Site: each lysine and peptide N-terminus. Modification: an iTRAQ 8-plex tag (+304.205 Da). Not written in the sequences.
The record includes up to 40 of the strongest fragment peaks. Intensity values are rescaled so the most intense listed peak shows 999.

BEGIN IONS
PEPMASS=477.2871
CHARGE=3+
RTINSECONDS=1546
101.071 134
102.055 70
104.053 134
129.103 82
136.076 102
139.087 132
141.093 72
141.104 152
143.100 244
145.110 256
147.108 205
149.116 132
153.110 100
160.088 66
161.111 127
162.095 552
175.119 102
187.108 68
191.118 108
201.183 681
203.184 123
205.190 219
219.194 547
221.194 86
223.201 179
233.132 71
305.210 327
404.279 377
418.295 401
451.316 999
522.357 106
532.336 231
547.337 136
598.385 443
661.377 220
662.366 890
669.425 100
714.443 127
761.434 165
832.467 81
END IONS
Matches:
1) LEDVAFK	near certain
Elemental formula: C52[13C]14H108N14[15N]2O18
Calculated mass: 1428.8438 Da
Precursor mass error: -3.0 ppm
Explained intensity: 39%
Backbone bonds with an ion: 6 of 6
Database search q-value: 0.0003
Neutral mass: 1428.839 Da
Order not fixed by the main ion series: none
Annotation: 102.06: immonium E, 305.21: intact tag, 418.30: b1, 451.32: y1, 547.34: b2, 598.39: y2, 662.37: b3, 669.43: y3, 761.43: b4, 832.47: b5

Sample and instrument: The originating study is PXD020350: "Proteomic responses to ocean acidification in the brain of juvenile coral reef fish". The material is from Acanthochromis polyacanthus. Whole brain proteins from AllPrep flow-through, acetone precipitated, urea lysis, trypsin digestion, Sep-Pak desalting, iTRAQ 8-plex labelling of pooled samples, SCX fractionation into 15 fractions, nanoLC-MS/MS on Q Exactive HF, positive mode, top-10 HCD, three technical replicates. Sample conditions: material: whole brain; time: juvenile, 5 weeks old; extract: protein, tryptic peptides, SCX fractionated; mixed channels: control and elevated CO2 (short-term, long-term, inter-generational) for sensitive and tolerant parental phenotypes. Peptides were produced with trypsin as the protease. Instrument = Q Exactive HF.